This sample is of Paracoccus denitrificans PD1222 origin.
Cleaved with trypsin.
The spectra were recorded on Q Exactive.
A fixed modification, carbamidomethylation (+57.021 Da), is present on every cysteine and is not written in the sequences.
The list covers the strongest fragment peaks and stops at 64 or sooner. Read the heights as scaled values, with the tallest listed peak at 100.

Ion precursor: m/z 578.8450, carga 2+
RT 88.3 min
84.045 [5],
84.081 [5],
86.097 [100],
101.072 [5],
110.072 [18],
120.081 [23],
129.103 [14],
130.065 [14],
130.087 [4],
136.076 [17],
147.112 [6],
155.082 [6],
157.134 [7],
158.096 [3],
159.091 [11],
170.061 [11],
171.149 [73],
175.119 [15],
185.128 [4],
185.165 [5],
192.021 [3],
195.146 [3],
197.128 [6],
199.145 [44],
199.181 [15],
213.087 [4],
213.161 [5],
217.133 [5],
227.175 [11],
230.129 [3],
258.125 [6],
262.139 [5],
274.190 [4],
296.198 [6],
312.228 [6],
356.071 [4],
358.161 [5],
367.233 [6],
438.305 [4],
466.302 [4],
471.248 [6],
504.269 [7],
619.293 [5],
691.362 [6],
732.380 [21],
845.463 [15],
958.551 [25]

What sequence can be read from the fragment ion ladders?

For the precursor at m/z 578.8450 in charge state 2+, the neutral mass is 1155.675 Da.

From a start of water plus a proton (19.018), the y ions read from the C-terminal end:
y1 147.112: +128.094 = K
y2 262.139: +115.027 = D
y4 504.269: +242.130 = tentatively E + L/I, or K + N, order unknown
y5 619.293: +115.024 = D
y6 732.380: +113.087 = L/I
y7 845.463: +113.083 = L/I
y8 958.551: +113.088 = L/I
The whole peptide (MH+) lies 198.13 above the last y ion, matching possibly V + V

b ions: N-terminus first, starting mass one proton (1.007):
b2 199.145: +198.138 = possibly V + V
b3 312.228: +113.083 = L/I

That gives [198.138 Da]LLLD[242.130 Da]DK; these steps do not settle the rest. L is written for L/I.

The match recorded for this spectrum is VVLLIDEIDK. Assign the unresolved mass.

VV accounts for the 198.138 gap (calc. 198.137).
EI accounts for the 242.130 gap (calc. 242.127).
Peptide mass: 1155.675 Da (calculated).

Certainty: 0.99
Marked peaks: {"immonium E-H2O": 84.045, "immonium K-NH3": 84.081, "immonium L/I": 86.097, "y1-H2O": 129.103, "y1-NH3": 130.087, "y1": 147.112, "a2": 171.149, "VL-CO internal": 185.165, "b2": 199.145, "LL-CO internal": 199.181, "VL internal": 213.161, "LL internal": 227.175, "y2": 262.139, "b3": 312.228, "IDE internal": 358.161, "LIDE internal": 471.248, "y4": 504.269, "y5": 619.293, "y6": 732.380, "y7": 845.463, "y8": 958.551}